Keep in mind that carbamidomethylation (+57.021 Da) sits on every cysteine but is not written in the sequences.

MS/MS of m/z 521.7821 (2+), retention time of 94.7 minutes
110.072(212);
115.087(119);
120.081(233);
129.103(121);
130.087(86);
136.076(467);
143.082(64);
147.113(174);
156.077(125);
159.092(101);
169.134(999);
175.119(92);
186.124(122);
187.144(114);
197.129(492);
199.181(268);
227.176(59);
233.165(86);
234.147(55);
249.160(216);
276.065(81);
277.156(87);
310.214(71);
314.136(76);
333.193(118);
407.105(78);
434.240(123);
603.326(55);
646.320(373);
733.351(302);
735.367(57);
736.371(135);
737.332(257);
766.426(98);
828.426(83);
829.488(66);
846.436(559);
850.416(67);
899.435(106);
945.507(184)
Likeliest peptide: PVLSPDTWK
Confidence: near certain, 99%
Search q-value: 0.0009
From protein: Chromosome alignment-maintaining phosphoprotein 1 (CHAMP1, A0A8V0YM97)
Position in protein: 436-444
Protein's organism: Gallus gallus
Order not shown by the fragments: P5-D6
Fragment matches:
* 147.11 = y1 +K
* 333.19 = y2 +W
* 434.24 = y3 +T
* 646.32 = y5 +PD
* 733.35 = y6 +S
* 846.44 = y7 +L
* 945.51 = y8 +V
* 197.13 = b2 +PV
* 310.21 = b3 +L
* 129.10 = y1-H2O
* 130.09 = y1-NH3
* 828.43 = y7-H2O
* 169.13 = a2
* 314.14 = int(PDT)
* 159.09 = Imm-W

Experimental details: Conditions of this sample: organism: Gallus gallus; fraction: high-pH fraction 7. Proteolysis was carried out with trypsin. Spectra were recorded on Q Exactive using HCD fragmentation.